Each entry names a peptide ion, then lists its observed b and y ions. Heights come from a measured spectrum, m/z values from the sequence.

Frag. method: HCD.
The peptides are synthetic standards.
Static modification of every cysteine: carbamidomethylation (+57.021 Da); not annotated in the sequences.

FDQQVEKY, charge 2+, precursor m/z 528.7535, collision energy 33
182.08 <79> [y1]
263.10 <58> [b2]
310.18 <100> [y2]
391.16 <35> [b3]
439.22 <54> [y3]
519.22 <37> [b4]
538.29 <44> [y4]
618.29 <24> [b5]
666.35 <23> [y5]
747.33 <8> [b6]
794.40 <45> [y6]
909.43 <79> [y7]

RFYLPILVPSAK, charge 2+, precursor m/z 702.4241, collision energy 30
147.11 <15> [y1]
218.15 <12> [y2]
305.18 <5> [y3]
395.73 <3> [b6++]
402.23 <100> [y4]
452.28 <7> [b7++]
501.30 <10> [y5]
501.81 <3> [b8++]
580.32 <5> [b4]
790.46 <19> [b6]
824.52 <3> [y8]
903.55 <30> [b7]
1002.61 <71> [b8]
1186.70 <5> [b10]
1257.74 <4> [b11]

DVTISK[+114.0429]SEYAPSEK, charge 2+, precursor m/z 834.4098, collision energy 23
147.11 <7> [y1]
215.10 <8> [b2]
316.15 <31> [b3]
429.23 <12> [b4]
460.24 <100> [y4]
516.27 <9> [b5]
531.28 <29> [y5]
620.30 <24> [y10++]
676.84 <24> [y11++]
694.34 <15> [y6]
727.36 <70> [y12++]
758.40 <9> [b6]
910.42 <51> [y8]
1137.54 <13> [b9]
1152.55 <26> [y9]
1208.58 <49> [b10]
1239.59 <92> [y10]
1352.67 <10> [y11]

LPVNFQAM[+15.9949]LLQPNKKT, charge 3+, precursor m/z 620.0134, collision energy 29
120.07 <7> [y1]
211.14 <27> [b2]
248.16 <10> [y2]
294.18 <12> [y5++]
310.21 <6> [b3]
358.21 <2> [y6++]
376.26 <6> [y3]
414.75 <4> [y7++]
424.26 <5> [b4]
471.29 <4> [y8++]
490.30 <5> [y4]
544.81 <3> [y9++]
571.32 <7> [b5]
580.33 <9> [y10++]
587.35 <100> [y5]
644.36 <7> [y11++]
699.38 <20> [b6]
715.41 <15> [y6]
717.89 <18> [y12++]
770.42 <31> [b7]
774.91 <49> [y13++]
824.45 <36> [y14++]
828.49 <20> [y7]
869.99 <2> [b15++]
872.97 <28> [y15++]
917.45 <39> [b8]
941.58 <11> [y8]
1030.54 <23> [b9]
1088.61 <4> [y9]
1143.62 <6> [b10]
1159.65 <5> [y10]
1271.68 <2> [b11]
1287.71 <1> [y11]

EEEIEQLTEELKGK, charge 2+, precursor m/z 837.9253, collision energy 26
147.11 <18> [y1]
259.09 <24> [b2]
332.23 <21> [y3]
388.14 <57> [b3]
445.31 <16> [y4]
501.22 <20> [b4]
574.36 <12> [y5]
630.26 <12> [b5]
644.36 <19> [y11++]
703.40 <25> [y6]
708.88 <41> [y12++]
758.32 <11> [b6]
773.40 <15> [y13++]
804.45 <67> [y7]
871.40 <11> [b7]
917.53 <55> [y8]
1045.59 <55> [y9]
1174.63 <100> [y10]
1287.72 <23> [y11]

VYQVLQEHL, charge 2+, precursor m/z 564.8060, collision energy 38
132.10 <15> [y1]
263.14 <22> [b2]
269.16 <100> [y2]
391.20 <20> [b3]
398.20 <30> [y3]
526.26 <26> [y4]
639.35 <39> [y5]
738.41 <32> [y6]
866.47 <8> [y7]
1029.54 <7> [y8]

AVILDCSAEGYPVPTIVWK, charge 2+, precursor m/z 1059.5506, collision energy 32
147.11 <6> [y1]
171.11 <22> [b2]
284.20 <48> [b3]
333.19 <33> [y2]
397.28 <8> [b4]
432.26 <26> [y3]
545.34 <10> [y4]
646.39 <4> [y5]
672.34 <7> [b6]
743.45 <100> [y6]
842.51 <3> [y7]
939.57 <82> [y8]
959.45 <4> [b9]
1016.47 <5> [b10]
1102.63 <13> [y9]
1159.65 <34> [y10]
1179.54 <4> [b11]
1288.69 <15> [y11]
1359.73 <12> [y12]
1446.76 <15> [y13]
1721.82 <12> [y15]
1834.90 <3> [y16]

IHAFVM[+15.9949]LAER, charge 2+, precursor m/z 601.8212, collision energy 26
175.12 <8> [y1]
251.15 <73> [b2]
304.16 <2> [y2]
322.19 <29> [b3]
375.20 <3> [y3]
469.26 <6> [b4]
488.28 <3> [y4]
545.28 <83> [y9++]
568.32 <4> [b5]
635.32 <8> [y5]
734.39 <12> [y6]
881.45 <31> [y7]
952.49 <100> [y8]
1028.52 <2> [b9]
1089.55 <2> [y9]

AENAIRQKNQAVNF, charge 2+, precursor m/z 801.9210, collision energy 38
166.09 <21> [y1]
201.09 <100> [b2]
280.13 <42> [y2]
315.13 <100> [b3]
386.17 <82> [b4]
456.26 <16> [b8++]
499.25 <14> [b5]
513.28 <39> [b9++]
577.31 <32> [b10++]
612.83 <30> [b11++]
655.35 <68> [b6]
662.36 <15> [b12++]
692.34 <5> [y6]
719.38 <13> [b13++]
783.41 <41> [b7]
911.51 <60> [b8]
1025.55 <46> [b9]
1104.59 <16> [y9]
1153.61 <25> [b10]
1217.67 <7> [y10]
1224.64 <30> [b11]
1323.71 <11> [b12]